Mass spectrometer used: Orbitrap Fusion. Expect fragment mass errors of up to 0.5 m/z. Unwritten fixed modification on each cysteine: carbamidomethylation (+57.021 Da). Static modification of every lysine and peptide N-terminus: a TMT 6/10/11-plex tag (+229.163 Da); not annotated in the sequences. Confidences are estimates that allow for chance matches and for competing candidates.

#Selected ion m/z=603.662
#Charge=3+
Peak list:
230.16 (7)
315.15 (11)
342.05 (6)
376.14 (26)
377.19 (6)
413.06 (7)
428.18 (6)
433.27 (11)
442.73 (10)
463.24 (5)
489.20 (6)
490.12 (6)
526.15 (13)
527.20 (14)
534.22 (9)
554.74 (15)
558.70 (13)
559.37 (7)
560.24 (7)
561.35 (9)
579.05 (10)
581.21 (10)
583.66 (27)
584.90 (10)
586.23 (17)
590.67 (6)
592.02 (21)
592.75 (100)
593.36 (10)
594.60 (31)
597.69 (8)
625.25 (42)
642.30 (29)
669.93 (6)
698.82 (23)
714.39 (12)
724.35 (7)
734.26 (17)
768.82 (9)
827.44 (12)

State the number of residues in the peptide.
Residues: 14.

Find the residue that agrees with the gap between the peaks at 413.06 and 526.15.
With a residue mass of 113.08, leucine or isoleucine (L/I) matches the gap of 113.09.

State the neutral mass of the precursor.
1807.964 Da, calculated as (m/z − 1.00728) × 3.

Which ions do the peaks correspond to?
315.15 -> y3-H3PO4 | 342.05 -> y2 | 413.06 -> y3 | 428.18 -> y4-H3PO4 | 442.73 -> y9-H3PO4++ or b6++ | 463.24 -> y8++ | 526.15 -> y4 | 527.20 -> y5-H3PO4 | 534.22 -> b8-H2O++ | 592.75 -> b9++ | 597.69 -> precursor-H2O+++ | 625.25 -> y5 | 642.30 -> b10++ | 698.82 -> b11++ | 714.39 -> b4 | 724.35 -> y6 | 734.26 -> b12++ | 768.82 -> b13-H3PO4++ | 827.44 -> b5

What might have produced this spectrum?
ELLELGSNVVIAS(ph)R
Chance of being right: 99%

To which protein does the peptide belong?
Peroxisomal trans-2-enoyl-CoA reductase (PECR, Q9BY49), residues 37 to 50.

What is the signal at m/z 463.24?
It is y8++ at m/z 463.24: the last 8 residues (SNVVIASR), charge 2+.

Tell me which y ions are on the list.
y2, y3, y4, y5, y6 and y8.

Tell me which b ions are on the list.
b4, b5, b9, b10, b11 and b12.